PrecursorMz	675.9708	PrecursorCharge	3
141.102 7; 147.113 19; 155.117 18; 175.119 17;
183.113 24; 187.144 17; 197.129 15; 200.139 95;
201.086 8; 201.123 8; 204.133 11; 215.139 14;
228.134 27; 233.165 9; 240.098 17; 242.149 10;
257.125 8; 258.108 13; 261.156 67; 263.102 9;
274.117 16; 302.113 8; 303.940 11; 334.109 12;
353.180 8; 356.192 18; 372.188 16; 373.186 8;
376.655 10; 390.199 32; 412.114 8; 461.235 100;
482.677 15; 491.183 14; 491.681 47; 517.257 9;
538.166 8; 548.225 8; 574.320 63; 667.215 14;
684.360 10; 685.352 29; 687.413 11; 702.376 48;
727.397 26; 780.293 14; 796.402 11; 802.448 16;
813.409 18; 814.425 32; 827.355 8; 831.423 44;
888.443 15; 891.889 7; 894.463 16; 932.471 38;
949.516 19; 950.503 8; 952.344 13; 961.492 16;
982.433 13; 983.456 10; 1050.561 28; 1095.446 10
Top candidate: NLQQEISDLTEQIAEGGK with an iron(III) ion in place of three protons (+52.911 Da); the site is not settled
Probability: 90%
Ion assignments: 147.113 y(1) | 183.113 internal-IS-H2O | 187.144 internal-LT-CO | 197.129 internal-LT-H2O | 200.139 a(2) | 201.086 internal-AE | 201.123 internal-IS | 204.133 y(2) | 215.139 internal-LT | 228.134 b(2) | 240.098 internal-EQ-H2O | 242.149 internal-LQ | 257.125 internal-QQ | 258.108 internal-EQ | 261.156 y(3) | 356.192 b(3) | 372.188 y(4)-H2O | 390.199 y(4) | 461.235 y(5) | 574.320 y(6) | 684.360 y(7)-H2O | 685.352 y(7)-NH3 | 702.376 y(7) | 813.409 y(8)-H2O | 831.423 y(8) | 932.471 y(9)

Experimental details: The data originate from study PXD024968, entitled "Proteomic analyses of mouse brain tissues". The sample was taken from Mus musculus. The proteins had been digested by trypsin. The measurements used Q Exactive HF as the mass spectrometer and HCD for fragmentation.